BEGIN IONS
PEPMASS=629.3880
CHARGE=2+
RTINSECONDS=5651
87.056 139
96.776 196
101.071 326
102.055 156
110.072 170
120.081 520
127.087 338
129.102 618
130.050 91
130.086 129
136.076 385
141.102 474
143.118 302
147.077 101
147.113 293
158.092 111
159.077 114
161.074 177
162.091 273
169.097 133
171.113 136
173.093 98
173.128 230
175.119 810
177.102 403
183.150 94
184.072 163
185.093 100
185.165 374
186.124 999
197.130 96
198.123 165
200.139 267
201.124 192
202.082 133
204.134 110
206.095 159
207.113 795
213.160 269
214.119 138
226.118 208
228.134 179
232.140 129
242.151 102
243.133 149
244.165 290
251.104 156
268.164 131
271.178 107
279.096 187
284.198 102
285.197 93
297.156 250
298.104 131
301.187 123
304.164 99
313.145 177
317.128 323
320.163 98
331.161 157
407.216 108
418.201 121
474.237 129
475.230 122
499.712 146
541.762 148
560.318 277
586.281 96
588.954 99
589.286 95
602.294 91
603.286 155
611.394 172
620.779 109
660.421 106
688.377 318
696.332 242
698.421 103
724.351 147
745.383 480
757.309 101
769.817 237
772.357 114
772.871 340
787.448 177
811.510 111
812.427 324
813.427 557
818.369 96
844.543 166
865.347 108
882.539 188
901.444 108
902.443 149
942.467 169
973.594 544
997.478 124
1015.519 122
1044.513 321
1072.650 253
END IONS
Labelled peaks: 129.102 y1-H2O; 973.594 y8; 120.081 F immonium; 147.113 y1; 1072.650 y9; 844.543 y7; 102.055 E immonium; 268.164 b2-NH3; 130.086 y1-NH3; 660.421 y5; 285.197 b2
Rank 1: K(+57.02)VEAIIRPFK
Chance of being right: 0.75
Other candidates: (+57.02)-KVEAIIRPFK (prob. 0.15)
These differ only in where the modification sits.
Precursor neutral mass: 1256.761 Da

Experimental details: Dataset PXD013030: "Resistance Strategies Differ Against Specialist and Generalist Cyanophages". Experimental condition: organism: Synechococcus; treatment: cyanophage infection. The digesting enzyme was trypsin. Run on Q Exactive, fragmented with HCD.